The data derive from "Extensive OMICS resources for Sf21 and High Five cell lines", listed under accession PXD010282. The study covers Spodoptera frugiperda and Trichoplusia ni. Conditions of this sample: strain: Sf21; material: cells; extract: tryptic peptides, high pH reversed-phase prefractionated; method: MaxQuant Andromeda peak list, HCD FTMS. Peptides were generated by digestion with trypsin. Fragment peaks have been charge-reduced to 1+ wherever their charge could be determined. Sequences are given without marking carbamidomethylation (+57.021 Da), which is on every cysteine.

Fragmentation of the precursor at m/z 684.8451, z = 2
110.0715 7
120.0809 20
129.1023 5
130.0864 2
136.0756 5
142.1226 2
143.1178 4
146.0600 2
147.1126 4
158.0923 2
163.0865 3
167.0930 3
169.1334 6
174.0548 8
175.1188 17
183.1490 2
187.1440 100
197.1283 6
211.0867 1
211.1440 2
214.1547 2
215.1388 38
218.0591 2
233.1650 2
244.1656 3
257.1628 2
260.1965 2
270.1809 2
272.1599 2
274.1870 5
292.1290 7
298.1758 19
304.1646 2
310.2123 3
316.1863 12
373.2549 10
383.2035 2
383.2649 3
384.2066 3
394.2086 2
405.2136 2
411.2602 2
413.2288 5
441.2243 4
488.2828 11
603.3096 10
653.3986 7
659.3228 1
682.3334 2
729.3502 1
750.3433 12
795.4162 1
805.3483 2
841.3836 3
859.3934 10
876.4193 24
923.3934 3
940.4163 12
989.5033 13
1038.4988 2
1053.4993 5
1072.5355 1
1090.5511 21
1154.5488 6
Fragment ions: 187.1440 = a2 | 215.1388 = b2 | 876.4193 = y7-64 | 1090.5511 = y9-64 | 298.1758 = b3-18 | 175.1188 = y1 | 989.5033 = y8-64 | 940.4163 = y7 | 750.3433 = y6 | 316.1863 = b3 | 488.2828 = y4 | 373.2549 = y3 | 603.3096 = y5 | 197.1283 = b2-18 | 1154.5488 = y9 | 1053.4993 = y8 | 274.1870 = y2 | 923.3934 = y7-17 | 257.1628 = y2-17 | 411.2602 = b4-18 | 405.2136 = internal TLW[+3.9949] | 304.1646 = internal LW[+3.9949] | 158.0923 = y1-17
Ranking:
* TLTLW[+3.9949]M[+15.9949]DDVVR (prob. 90%)
Modifications: oxidation to kynurenine on W5 and oxidation on M6
Elemental formula: C59H97N15O20S
Calculated monoisotopic mass: 1367.6755 Da
Precursor mass error: +0.1 ppm
Intensity explained: 69%
Cleavages seen: 9 of 10
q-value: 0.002
Precursor neutral mass: 1367.676 Da
Order not shown by the fragments: T1-L2